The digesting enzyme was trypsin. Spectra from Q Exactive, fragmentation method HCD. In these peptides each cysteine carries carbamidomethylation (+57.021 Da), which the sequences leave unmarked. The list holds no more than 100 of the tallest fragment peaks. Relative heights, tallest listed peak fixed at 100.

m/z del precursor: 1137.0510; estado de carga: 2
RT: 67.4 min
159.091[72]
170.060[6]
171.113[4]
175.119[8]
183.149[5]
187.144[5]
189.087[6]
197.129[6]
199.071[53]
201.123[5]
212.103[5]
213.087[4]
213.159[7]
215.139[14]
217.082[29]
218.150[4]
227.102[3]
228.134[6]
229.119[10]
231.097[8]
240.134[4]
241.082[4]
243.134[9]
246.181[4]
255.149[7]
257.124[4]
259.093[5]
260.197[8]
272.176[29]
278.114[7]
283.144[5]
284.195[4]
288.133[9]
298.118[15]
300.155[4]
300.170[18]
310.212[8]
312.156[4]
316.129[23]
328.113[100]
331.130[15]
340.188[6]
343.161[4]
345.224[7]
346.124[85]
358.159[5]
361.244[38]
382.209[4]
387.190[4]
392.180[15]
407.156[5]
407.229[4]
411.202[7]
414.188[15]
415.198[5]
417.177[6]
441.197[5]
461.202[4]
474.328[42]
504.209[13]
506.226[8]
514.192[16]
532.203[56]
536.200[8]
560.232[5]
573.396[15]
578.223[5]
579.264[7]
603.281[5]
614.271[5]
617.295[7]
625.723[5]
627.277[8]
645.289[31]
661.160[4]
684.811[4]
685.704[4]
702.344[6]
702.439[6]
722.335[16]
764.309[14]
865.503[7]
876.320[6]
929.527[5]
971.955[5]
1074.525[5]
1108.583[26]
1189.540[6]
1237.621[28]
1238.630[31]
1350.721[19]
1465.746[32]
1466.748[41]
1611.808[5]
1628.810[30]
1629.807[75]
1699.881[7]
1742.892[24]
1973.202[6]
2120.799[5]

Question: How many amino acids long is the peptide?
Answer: 18 residues.

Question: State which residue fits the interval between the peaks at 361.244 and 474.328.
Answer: Gap 113.084: leucine or isoleucine (L/I), residue mass 113.084.

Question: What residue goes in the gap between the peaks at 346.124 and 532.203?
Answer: The distance between the peaks is 186.079, which fits the residue mass of tryptophan (W), 186.079.

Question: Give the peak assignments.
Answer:
- y2+, 260.20
- y3+, 361.24
- y4+, 474.33
- y5+, 573.40
- y6+, 702.44
- y7+, 865.50
- y9+, 1108.58
- y10+, 1237.62
- y11+, 1350.72
- y12+, 1465.75
- y13+, 1628.81
- b2+, 217.08
- b3+, 346.12
- b4+, 532.20
- b5+, 645.29
- b2-H2O+, 199.07
- b3-H2O+, 328.11
- b4-H2O+, 514.19
- b5-H2O+, 627.28
- a2+, 189.09
- a4+, 504.21
- a5+, 617.30
- int(LT-CO), 187.14
- int(LT-H2O), 197.13
- int(DL-CO), 201.12
- int(TE-H2O), 213.09
- int(VL), 213.16
- int(LT), 215.14
- int(DL), 229.12
- int(TE), 231.10
- int(EE-H2O), 241.08
- int(LE), 243.13
- int(EE), 259.09
- int(WL-CO), 272.18
- int(NY), 278.11
- int(EW-CO), 288.13
- int(EW-H2O), 298.12
- int(WL), 300.17
- int(EW), 316.13
- int(DLE), 358.16
- int(LYD), 392.18
- int(ENY), 407.16
- int(TEW), 417.18
- int(NYEV), 506.23
- int(EENY), 536.20
- immonium W, 159.09
- y10+ 13C, 1238.63
- y12+ 13C, 1466.75

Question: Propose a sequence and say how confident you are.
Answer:
- DTEWLYDLEENYEVLTIK, very high

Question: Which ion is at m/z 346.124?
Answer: For m/z 346.124, the assignment is b3+: the first 3 residues (DTE), charge 1+.

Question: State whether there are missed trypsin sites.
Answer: Count: 0.